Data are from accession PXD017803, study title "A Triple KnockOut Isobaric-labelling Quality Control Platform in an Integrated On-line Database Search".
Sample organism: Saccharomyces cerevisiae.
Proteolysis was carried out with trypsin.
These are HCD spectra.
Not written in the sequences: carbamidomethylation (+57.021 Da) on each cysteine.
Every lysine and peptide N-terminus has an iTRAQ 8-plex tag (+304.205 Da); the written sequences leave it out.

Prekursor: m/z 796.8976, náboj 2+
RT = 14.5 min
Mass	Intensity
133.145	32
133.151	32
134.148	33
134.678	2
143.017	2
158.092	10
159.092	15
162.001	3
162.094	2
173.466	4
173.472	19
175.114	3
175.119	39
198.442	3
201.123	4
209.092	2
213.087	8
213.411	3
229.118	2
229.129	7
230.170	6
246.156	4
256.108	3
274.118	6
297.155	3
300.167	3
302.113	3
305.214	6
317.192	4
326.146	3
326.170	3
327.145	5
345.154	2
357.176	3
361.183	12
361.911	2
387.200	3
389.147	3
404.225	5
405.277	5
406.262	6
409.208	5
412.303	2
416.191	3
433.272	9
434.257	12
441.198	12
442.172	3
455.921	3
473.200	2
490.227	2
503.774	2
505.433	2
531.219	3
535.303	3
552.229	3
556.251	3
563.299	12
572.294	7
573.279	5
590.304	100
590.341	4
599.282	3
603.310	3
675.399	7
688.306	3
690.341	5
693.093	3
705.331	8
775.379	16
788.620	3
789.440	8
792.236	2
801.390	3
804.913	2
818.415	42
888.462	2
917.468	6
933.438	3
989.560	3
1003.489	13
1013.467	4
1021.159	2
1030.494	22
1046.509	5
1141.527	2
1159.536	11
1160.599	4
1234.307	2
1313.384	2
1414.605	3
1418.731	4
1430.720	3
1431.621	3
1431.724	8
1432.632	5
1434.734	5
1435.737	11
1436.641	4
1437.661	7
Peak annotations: [(175.119, "y1 +R"), (246.156, "y2 +A"), (317.192, "y3 +A"), (404.225, "y4 +S"), (590.304, "y5 +W"), (705.331, "y6 +D"), (818.415, "y7 +I"), (933.438, "y8 +D"), (1030.494, "y9 +P"), (1159.536, "y10 +E"), (434.257, "b1 +E"), (563.299, "b2 +E"), (775.379, "b4 +PD"), (888.462, "b5 +I"), (1003.489, "b6 +D"), (158.092, "y1-NH3"), (229.129, "y2-NH3"), (300.167, "y3-NH3"), (387.200, "y4-NH3"), (572.294, "y5-H2O"), (573.279, "y5-NH3"), (688.306, "y6-NH3"), (801.390, "y7-NH3"), (1013.467, "y9-NH3"), (1141.527, "y10-H2O"), (406.262, "a1"), (535.303, "a2"), (201.123, "internal DI-CO"), (213.087, "internal PD"), (229.118, "internal DI"), (256.108, "internal WS-H2O"), (274.118, "internal WS"), (302.113, "internal DW"), (326.170, "internal PDI"), (327.145, "internal WSA-H2O"), (345.154, "internal WSA"), (389.147, "internal DWS"), (416.191, "internal WSAA"), (441.198, "internal PDID"), (159.092, "imm W"), (305.214, "tag ion")]
Peptide matches:
  EEPDIDWSAAR [99%]
PTMs: only the fixed ones | Theoretical neutral mass: 1591.7785 Da | Matched intensity: 56% | Protein's organism: Saccharomyces cerevisiae | Neutral mass: 1591.781 Da